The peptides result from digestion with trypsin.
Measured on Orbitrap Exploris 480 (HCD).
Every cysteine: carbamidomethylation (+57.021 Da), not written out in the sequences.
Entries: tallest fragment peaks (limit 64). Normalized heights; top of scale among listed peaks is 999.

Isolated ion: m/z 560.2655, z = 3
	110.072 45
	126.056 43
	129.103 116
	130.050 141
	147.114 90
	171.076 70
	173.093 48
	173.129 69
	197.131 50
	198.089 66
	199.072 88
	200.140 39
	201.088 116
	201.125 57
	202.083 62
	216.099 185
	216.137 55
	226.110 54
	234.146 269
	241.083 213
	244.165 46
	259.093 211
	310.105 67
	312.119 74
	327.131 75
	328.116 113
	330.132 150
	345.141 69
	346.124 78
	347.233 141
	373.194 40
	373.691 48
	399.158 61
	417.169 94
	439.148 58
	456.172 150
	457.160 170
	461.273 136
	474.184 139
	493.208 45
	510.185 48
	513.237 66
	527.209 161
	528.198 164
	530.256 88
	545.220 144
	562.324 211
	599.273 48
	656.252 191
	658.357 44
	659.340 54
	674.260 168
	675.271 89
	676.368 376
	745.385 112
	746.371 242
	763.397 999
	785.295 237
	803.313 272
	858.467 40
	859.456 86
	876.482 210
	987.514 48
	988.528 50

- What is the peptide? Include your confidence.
  QSEEAEELSNTNLSK - 99%

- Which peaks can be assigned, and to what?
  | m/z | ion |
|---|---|
| 763.40 | y7+ |
| 676.37 | y6+ |
| 803.31 | b7+ |
| 234.15 | y2+ |
| 746.37 | y7-NH3+ |
| 785.30 | b7-H2O+ |
| 241.08 | EE-H2O internal |
| 259.09 | EE internal |
| 562.32 | y5+ |
| 876.48 | y8+ |
| 656.25 | b6-H2O+ |
| 216.10 | b2+ |
| 457.16 | b4-NH3+ |
| 674.26 | b6+ |
| 528.20 | b5-NH3+ |
| 527.21 | b5-H2O+ |
| 456.17 | b4-H2O+ |
| 330.13 | EEA internal |
| 545.22 | b5+ |
| 347.23 | y3+ |
| 474.18 | b4+ |
| 461.27 | y4+ |
| 201.09 | EA internal |
| 129.10 | y1-H2O+ |
| 328.12 | b3-NH3+ |
| 745.39 | y7-H2O+ |
| 147.11 | y1+ |
| 199.07 | b2-NH3+ |
| 859.46 | y8-NH3+ |
| 346.12 | SEE internal |
| 327.13 | b3-H2O+ |
| 312.12 | EEA-H2O internal |
| 345.14 | b3+ |
| 173.13 | LS-CO internal |
| 198.09 | b2-H2O+ |
| 202.08 | SN internal |
| 201.13 | LS internal |
| 216.14 | y2-H2O+ |
| 659.34 | y6-NH3+ |
| 987.51 | y9-H2O+ |
| 373.69 | y7-NH3++ |
| 173.09 | EA-CO internal |
| 658.36 | y6-H2O+ |
| 373.19 | y7-H2O++ |
| 858.47 | y8-H2O+ |

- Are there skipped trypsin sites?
  Zero.